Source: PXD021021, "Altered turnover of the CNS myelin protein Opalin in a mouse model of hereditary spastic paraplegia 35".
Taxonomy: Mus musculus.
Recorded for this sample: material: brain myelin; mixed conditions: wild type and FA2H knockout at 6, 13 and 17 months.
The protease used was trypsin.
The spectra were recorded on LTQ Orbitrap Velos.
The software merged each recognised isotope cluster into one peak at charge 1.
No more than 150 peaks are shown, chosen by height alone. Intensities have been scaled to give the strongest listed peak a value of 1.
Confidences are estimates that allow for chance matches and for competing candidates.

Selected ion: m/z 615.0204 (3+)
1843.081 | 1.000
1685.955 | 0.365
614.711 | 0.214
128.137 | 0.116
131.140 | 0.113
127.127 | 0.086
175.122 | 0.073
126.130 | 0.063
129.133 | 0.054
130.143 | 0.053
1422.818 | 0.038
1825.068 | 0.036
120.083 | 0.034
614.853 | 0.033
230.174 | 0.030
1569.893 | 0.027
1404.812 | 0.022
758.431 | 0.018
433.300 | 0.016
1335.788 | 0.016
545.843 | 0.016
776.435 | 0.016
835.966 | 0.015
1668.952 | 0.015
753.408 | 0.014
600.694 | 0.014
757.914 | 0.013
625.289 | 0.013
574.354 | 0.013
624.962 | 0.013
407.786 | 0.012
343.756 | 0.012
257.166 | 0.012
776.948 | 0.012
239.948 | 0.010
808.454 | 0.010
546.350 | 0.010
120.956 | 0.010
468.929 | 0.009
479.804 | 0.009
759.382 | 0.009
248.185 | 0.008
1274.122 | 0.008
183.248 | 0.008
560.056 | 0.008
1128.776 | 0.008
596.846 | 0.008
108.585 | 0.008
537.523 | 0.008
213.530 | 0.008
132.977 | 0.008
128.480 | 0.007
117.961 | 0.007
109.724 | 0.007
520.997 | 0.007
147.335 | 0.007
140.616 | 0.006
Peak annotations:
* 175.122 = y1
* 753.408 = y7
* 757.914 = y11^2
* 343.756 = b2^2
* 407.786 = b3^2
* 545.843 = b5^2
* 574.354 = b6^2
* 1335.788 = b8
* 1422.818 = b9
* 1569.893 = b10
* 1668.952 = b11
* 257.166 = y2-17
* 1404.812 = b9-18
* 776.435 = b10-18^2
* 1843.081 = prec
* 120.083 = F immonium
* 230.174 = tag ion
* 126.130 = tag reporter
* 127.127 = tag reporter
* 128.137 = tag reporter
* 129.133 = tag reporter
* 130.143 = tag reporter
* 131.140 = tag reporter
Best match: [+229.1629]-VK[+229.1629]QFEGSTSFVR, 0.99
Mods: a TMT 6/10/11-plex tag on the N-terminus and a TMT 6/10/11-plex tag on K2
Molecular formula: C78[13C]8H137N19[15N]2O23
Monoisotopic mass: 1842.0405 Da
Cleavages seen: 9 of 11
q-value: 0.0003
Source protein: Syntaxin-binding protein 6 (Stxbp6, Q8R3T5)